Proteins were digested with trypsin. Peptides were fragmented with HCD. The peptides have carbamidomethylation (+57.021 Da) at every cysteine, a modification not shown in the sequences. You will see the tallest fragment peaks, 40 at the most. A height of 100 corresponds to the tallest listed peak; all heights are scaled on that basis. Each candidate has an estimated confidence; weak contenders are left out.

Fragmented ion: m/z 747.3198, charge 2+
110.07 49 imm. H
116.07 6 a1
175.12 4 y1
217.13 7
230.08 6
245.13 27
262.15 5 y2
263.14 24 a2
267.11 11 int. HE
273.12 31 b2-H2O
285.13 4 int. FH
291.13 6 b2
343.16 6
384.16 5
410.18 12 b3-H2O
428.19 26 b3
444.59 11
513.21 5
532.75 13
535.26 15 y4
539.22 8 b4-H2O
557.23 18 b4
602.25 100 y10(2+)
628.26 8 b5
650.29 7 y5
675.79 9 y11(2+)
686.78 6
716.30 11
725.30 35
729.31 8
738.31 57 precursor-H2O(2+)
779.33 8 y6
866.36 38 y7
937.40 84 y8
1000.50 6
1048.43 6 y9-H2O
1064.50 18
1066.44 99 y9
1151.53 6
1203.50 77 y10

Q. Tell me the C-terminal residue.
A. Arginine, symbol R.

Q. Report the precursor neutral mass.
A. From (m/z − 1.00728) × 2 we get 1492.625 Da.

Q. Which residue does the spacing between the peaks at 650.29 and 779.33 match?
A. The distance between the peaks is 129.04, which fits the residue mass of glutamate (E), 129.04.

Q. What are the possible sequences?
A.
#1 [+42.0106]-TFHEASEDCISR (confidence 99%)

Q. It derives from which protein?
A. Tetranectin (CLEC3B, P05452), residues 90 to 101.

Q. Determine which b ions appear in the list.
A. b2, b3, b4 and b5.

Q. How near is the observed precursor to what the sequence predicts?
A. The mass error is -0.1 ppm, as the calculated m/z is 747.3199.

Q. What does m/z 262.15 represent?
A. The peak at m/z 262.15 is y2: the last 2 residues (SR), charge 1+.